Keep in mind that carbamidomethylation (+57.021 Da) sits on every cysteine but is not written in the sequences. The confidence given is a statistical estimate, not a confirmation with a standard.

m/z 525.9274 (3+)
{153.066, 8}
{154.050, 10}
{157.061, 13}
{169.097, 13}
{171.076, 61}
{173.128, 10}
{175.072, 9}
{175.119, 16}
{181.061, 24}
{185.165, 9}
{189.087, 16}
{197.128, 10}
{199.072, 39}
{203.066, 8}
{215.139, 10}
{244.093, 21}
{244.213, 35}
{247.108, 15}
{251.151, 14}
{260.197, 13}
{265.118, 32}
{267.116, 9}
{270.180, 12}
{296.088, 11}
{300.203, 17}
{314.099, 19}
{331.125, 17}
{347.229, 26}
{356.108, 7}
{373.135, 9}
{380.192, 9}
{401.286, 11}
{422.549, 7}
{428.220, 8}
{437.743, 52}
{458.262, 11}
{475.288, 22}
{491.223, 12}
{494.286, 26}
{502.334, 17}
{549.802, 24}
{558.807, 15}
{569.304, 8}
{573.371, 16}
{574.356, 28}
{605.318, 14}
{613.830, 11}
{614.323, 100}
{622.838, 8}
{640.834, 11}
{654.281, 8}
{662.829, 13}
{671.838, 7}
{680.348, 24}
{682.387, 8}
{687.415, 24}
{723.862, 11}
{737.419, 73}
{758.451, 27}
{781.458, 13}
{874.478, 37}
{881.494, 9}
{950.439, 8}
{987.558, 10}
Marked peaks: 260.20 y2 | 347.23 y3 | 475.29 y4 | 574.36 y5 | 737.42 y6 | 874.48 y7 | 437.74 y7^2+ | 987.56 y8 | 494.29 y8^2+ | 558.81 y9^2+ | 622.84 y10^2+ | 680.35 y11^2+ | 723.86 y12^2+ | 458.26 y4-NH3 | 549.80 y9-H2O^2+ | 613.83 y10-H2O^2+ | 614.32 y10-NH3^2+ | 671.84 y11-NH3^2+ | 199.07 b2-H2O | 314.10 b3-H2O | 189.09 a2 | 175.07 internal SD-CO | 203.07 internal SD | 244.09 internal DQ | 251.15 internal LH | 331.13 internal SDQ | 373.14 internal DQE | 380.19 internal ELH
Best match: ESDQELHYVQSIK, high
Theoretical neutral mass: 1574.7577 Da; Share of listed intensity explained: 55%; Protein's organism: Entamoeba histolytica; Measured neutral mass: 1574.760 Da; Residues whose order the peaks leave open: I12-K13
Probable second peptide in the scan: EYANATLLR, charge 2, m/z 525.78; its peaks: 175.12 y1 | 401.29 y3 | 502.33 y4 | 573.37 y5 | 687.42 y6 | 758.45 y7

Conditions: Material from Entamoeba histolytica HM-1:IMSS was analysed. Enzymatic digestion was performed using trypsin. The mass spectrometer used for acquisition was Orbitrap Fusion Lumos.